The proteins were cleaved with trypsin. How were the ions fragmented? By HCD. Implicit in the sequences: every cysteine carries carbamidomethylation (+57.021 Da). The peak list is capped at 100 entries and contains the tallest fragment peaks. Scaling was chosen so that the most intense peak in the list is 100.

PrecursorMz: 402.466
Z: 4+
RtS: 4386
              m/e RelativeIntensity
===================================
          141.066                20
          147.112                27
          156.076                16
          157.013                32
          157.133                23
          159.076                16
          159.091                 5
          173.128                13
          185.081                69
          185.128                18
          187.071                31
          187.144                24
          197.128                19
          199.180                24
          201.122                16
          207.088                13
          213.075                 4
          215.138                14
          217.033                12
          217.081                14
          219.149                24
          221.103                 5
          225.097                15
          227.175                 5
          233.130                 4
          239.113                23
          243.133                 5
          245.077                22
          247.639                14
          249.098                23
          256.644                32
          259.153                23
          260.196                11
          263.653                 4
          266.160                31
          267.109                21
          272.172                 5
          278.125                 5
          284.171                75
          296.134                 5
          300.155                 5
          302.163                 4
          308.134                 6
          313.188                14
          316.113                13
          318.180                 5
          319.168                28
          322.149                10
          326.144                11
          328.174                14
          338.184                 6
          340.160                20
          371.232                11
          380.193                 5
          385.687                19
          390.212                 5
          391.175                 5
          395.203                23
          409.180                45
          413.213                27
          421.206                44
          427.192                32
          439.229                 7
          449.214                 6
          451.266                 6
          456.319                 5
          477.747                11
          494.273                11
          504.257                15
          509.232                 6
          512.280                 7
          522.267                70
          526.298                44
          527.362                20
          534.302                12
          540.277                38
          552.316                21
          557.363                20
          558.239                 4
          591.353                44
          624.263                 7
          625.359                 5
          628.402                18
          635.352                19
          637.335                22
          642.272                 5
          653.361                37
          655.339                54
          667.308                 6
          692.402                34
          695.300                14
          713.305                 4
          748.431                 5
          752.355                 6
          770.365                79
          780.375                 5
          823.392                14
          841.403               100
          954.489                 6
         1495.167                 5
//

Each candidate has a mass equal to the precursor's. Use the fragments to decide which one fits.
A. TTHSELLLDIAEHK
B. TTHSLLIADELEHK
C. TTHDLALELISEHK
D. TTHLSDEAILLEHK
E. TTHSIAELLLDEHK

B (TTHSLLIADELEHK). Per candidate, the matched b and y ions number 5 for A, 17 for B, 4 for C, 7 for D and 6 for E.

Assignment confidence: 98%
Annotated peaks:
147.112,y1
157.133,int(IA-CO)
159.076,int(AD-CO)
173.128,int(SL-CO)
185.128,int(IA)
187.071,int(AD)
199.180,int(LL-CO)
201.122,int(SL)
207.088,int(HS-H2O)
215.138,int(EL-CO)
217.081,int(DE-CO)
221.103,int(TH-H2O)
225.097,int(HS)
227.175,int(LL)
239.113,int(TH)
243.133,int(EL)
245.077,int(DE)
249.098,int(EH-H2O)
263.653,y4++
266.160,y2-H2O
267.109,int(EH)
284.171,y2
300.155,int(IAD)
308.134,int(THS-H2O)
316.113,int(ADE)
318.180,b6-H2O++
319.168,y5-H2O++
322.149,b3-H2O
326.144,int(THS)
328.174,y5++
338.184,int(HSL)
340.160,b3
380.193,int(LEH)
385.687,y6++
395.203,y3-H2O
409.180,b4-H2O
413.213,y3
421.206,y7++
427.192,b4
439.229,int(THSL)
451.266,int(HSLL)
477.747,y8++
509.232,int(ELEH)
512.280,a5
522.267,b5-H2O
526.298,y4
540.277,b5
635.352,b6-H2O
637.335,y5-H2O
653.361,b6
655.339,y5
748.431,b7-H2O
752.355,y6-H2O
770.365,y6
823.392,y7-H2O
841.403,y7
954.489,y8